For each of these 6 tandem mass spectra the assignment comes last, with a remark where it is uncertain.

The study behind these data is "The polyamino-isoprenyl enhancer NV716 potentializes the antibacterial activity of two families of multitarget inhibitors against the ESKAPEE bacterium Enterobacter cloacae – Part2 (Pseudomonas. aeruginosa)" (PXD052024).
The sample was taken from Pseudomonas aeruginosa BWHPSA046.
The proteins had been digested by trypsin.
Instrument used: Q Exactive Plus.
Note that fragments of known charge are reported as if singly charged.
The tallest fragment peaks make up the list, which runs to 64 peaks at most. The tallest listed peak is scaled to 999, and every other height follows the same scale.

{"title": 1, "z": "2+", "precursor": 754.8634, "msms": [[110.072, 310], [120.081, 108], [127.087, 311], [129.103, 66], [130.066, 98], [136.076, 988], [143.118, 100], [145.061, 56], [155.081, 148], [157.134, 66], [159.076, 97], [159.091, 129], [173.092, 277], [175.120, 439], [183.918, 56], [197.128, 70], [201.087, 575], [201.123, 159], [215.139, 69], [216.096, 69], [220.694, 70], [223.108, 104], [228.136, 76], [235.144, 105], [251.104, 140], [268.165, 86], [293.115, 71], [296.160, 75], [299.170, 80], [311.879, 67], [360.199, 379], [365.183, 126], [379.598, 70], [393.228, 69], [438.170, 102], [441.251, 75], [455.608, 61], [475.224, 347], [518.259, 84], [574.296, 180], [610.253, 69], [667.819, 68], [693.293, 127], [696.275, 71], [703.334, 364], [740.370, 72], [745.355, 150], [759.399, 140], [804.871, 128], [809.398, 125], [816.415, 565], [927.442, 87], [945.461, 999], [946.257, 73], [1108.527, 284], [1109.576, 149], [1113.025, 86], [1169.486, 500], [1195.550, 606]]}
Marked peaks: imm(Y) (136.076), a2+ (173.092), y1+ (175.120), b2+ (201.087), internal LS (201.123), internal SY-CO (223.108), internal SY (251.104), internal YE (293.115), b3-H2O+ (296.160), y3+ (360.199), y4+ (475.224), y5+ (574.296), y6+ (703.334), y7+ (816.415), y8-H2O+ (927.442), y8+ (945.461), y9+ (1108.527), y10+ (1195.550)
Possible sequences:
1) EALSYEIEVN(deam)GQR (0.99)
Calculated monoisotopic mass: 1507.7155 Da
Matched intensity: 59%

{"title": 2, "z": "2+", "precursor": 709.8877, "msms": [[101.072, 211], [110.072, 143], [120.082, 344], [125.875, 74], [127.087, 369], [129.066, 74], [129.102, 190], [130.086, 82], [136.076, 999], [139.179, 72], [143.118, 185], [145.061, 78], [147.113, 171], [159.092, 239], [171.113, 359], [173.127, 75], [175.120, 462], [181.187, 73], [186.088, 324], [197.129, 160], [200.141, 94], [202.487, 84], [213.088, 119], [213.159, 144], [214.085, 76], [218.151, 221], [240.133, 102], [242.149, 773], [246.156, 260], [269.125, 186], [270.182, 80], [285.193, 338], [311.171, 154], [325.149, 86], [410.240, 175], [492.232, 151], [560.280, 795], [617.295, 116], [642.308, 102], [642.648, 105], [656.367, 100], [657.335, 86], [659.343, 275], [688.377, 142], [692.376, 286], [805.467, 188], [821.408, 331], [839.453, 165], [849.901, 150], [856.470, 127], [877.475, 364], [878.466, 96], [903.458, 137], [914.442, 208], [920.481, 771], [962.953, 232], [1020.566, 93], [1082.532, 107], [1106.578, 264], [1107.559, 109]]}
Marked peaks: y1-H2O+ (129.102), y1-NH3+ (130.086), a2+ (143.118), y1+ (147.113), b2+ (171.113), y2-H2O+ (200.141), y2+ (218.151), b3+ (242.149), y6+ (692.376), y7+ (805.467), y8-NH3+ (903.458), y8+ (920.481), y10+ (1106.578)
Possible sequences:
1) LGAASVDLGK(carb)M(ox)VAK (0.90)
Calculated monoisotopic mass: 1417.7599 Da
Matched intensity: 28%

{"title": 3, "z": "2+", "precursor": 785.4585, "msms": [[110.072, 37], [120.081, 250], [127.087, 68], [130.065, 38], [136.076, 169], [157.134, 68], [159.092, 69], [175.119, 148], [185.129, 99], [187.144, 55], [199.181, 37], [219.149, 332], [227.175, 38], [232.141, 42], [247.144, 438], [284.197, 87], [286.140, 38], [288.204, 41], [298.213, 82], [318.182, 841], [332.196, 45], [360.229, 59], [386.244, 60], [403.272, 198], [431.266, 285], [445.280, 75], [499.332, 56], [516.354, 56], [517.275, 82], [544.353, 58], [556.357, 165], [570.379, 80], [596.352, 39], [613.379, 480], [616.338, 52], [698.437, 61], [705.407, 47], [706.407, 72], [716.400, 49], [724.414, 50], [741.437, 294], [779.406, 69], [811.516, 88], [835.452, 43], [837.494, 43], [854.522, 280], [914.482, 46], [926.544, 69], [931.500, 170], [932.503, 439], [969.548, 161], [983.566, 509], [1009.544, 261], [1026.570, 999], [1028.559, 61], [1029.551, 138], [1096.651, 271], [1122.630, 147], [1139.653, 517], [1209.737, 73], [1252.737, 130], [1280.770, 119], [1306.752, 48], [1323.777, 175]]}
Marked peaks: imm(F) (120.081), internal AL-CO (157.134), y1+ (175.119), internal AL (185.129), internal LL-CO (199.181), a2+ (219.149), internal LL (227.175), b2+ (247.144), internal VAL (284.197), internal LGD (286.140), y2+ (288.204), internal ALL (298.213), b3+ (318.182), a4+ (403.272), b4+ (431.266), a5+ (516.354), b5+ (544.353), y4+ (556.357), y5-NH3+ (596.352), y5+ (613.379), b7+ (716.400), y6-NH3+ (724.414), y6+ (741.437), y7-NH3+ (837.494), y7+ (854.522), y8+ (969.548), y9-NH3+ (1009.544), y9+ (1026.570), y10-NH3+ (1122.630), y10+ (1139.653), y11+ (1252.737), y12-NH3+ (1306.752), y12+ (1323.777)
Possible sequences:
1) FVALLGDLQGPK(carb)IR (0.90)
Calculated monoisotopic mass: 1568.9039 Da
Matched intensity: 68%

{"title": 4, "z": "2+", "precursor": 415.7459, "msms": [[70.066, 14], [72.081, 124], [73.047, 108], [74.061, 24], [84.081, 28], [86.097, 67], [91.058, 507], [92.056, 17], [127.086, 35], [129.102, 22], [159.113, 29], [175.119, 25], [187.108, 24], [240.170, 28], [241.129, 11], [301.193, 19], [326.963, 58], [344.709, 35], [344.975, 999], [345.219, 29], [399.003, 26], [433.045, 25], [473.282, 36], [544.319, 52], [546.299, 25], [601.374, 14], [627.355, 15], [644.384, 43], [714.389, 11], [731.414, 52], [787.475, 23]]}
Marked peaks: imm(V) (72.081), a2+ (159.113), y1+ (175.119), b2+ (187.108), y6-NH3+ (627.355), y6+ (644.384), y7-NH3+ (714.389), y7+ (731.414)
Possible sequences:
1) VSGAK(carb)VAR (0.40)

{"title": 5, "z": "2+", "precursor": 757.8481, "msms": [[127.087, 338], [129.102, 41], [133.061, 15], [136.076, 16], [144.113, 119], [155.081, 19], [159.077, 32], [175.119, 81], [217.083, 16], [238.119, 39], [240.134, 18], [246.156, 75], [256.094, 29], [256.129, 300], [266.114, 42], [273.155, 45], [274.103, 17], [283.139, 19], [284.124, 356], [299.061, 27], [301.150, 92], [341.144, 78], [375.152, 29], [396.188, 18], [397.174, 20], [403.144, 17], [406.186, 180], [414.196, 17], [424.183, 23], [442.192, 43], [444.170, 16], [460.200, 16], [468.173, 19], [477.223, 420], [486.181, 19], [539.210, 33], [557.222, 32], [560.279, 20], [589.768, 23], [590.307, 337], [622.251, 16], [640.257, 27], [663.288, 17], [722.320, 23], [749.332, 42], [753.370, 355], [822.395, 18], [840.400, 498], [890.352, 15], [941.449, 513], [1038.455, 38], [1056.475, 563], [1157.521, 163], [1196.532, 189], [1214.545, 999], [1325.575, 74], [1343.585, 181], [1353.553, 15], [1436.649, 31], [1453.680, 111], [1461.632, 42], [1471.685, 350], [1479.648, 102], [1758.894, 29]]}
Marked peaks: imm(Y) (136.076), a1+ (144.113), internal GT (159.077), y1+ (175.119), internal TD (217.083), y2+ (246.156), internal GTD-H2O (256.094), a2+ (273.155), internal GTD (274.103), b2-H2O+ (283.139), b2-NH3+ (284.124), b2+ (301.150), b3-NH3+ (341.144), internal GTDT (375.152), internal EGTD (403.144), y3+ (406.186), b4-NH3+ (442.192), y4-NH3+ (460.200), y4+ (477.223), b5-NH3+ (557.222), y5+ (590.307), y12-H2O++ (663.288), precursor-NH3++ (749.332), y6+ (753.370), y7-H2O+ (822.395), y7+ (840.400), y8+ (941.449), y9+ (1056.475), y10+ (1157.521), y11-H2O+ (1196.532), y11+ (1214.545), y12-H2O+ (1325.575), y12+ (1343.585)
Possible sequences:
1) K(carb)EGTDTSYLAC(cam)AR (0.80)
2) (carb)-KEGTDTSYLAC(cam)AR (0.10)
Same sequence; the site is what is uncertain.

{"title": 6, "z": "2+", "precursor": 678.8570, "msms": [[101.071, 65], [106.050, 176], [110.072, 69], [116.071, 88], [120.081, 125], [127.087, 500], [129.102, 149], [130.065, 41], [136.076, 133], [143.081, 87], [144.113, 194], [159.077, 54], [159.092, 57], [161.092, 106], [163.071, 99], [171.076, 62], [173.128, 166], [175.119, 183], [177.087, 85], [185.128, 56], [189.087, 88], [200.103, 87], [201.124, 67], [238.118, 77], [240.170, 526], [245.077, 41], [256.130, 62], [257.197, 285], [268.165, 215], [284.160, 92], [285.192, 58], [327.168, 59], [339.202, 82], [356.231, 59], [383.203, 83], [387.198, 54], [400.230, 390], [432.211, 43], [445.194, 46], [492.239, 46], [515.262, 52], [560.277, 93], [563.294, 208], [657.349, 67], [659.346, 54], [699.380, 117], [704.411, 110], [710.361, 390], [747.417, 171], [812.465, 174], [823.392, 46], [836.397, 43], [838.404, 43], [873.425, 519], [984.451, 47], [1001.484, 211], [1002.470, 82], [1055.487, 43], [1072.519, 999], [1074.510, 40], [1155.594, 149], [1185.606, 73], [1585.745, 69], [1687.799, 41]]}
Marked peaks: imm(Q) (101.071), imm(F) (120.081), imm(Y) (136.076), a1+ (144.113), y1+ (175.119), internal IA (185.128), internal AQ (200.103), a2+ (257.197), b2-NH3+ (268.165), b2+ (285.192), b3-NH3+ (339.202), b3+ (356.231), y3-NH3+ (383.203), y3+ (400.230), y4+ (563.294), y5+ (710.361), y6+ (873.425), y7-NH3+ (984.451), y7+ (1001.484), y8-NH3+ (1055.487), y8+ (1072.519), y9+ (1185.606)
Possible sequences:
1) K(carb)IAQYFYPQR (0.85)
2) (carb)-KIAQYFYPQR (0.05)
Same sequence; the site is what is uncertain.
Calculated monoisotopic mass: 1355.6986 Da
Matched intensity: 51%